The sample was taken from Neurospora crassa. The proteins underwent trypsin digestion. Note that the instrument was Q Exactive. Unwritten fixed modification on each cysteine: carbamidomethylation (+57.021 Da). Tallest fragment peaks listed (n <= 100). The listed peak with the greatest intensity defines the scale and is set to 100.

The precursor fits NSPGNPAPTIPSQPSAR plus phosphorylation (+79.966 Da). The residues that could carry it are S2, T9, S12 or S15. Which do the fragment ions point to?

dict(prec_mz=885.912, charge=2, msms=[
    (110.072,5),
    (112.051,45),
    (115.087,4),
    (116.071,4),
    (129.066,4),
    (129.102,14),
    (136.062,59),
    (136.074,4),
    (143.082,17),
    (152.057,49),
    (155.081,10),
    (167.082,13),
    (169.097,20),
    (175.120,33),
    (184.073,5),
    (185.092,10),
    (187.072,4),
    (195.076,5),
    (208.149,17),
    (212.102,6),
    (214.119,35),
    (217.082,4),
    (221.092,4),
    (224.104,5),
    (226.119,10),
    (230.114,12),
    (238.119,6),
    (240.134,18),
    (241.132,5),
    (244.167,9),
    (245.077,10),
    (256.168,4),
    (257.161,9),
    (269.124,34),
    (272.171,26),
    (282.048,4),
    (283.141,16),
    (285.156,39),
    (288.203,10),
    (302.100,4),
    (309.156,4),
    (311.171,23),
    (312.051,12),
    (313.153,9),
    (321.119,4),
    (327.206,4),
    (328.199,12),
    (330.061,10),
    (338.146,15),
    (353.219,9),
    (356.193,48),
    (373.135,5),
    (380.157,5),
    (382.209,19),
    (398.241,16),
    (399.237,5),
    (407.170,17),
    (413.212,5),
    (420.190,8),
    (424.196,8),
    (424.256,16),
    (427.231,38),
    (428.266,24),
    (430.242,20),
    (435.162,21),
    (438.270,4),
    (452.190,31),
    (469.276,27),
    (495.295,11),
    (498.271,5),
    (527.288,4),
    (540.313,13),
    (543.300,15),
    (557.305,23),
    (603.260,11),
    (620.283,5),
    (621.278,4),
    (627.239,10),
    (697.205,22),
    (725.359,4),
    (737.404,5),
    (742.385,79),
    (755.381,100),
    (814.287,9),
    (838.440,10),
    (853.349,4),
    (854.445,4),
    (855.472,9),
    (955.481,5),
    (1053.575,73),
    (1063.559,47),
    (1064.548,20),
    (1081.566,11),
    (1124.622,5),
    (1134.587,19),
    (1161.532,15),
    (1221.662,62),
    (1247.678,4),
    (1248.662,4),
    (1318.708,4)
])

Result: site S2, NS(ph)PGNPAPTIPSQPSAR. Localization to S2 is in line with y_10 at 1053.575, y_11 at 1124.622 and y_12 at 1221.662; localization to T9 is not. y_7 at 742.385, y_10 at 1053.575 and y_12 at 1221.662 can be explained by S2 but not by S12. The site that agrees with y_7 at 742.385, y_10 at 1053.575 and y_12 at 1221.662 is S2 and not S15.

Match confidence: firm, 99%
Assignments: y_1 = 175.120 | b_2-H3PO4 = 184.073 | internal PGN = 269.124 | b_2 = 282.048 | internal NPA = 283.141 | internal PSQ = 313.153 | b_4-H3PO4 = 338.146 | y_4-NH3 = 413.212 | y_4 = 430.242 | b_5-H3PO4 = 452.190 | y_10²⁺ = 527.288 | b_7-H3PO4 = 620.283 | y_7-NH3 = 725.359 | y_7 = 742.385 | y_8-NH3 = 838.440 | y_8 = 855.472 | y_10 = 1053.575 | y_11 = 1124.622 | y_12 = 1221.662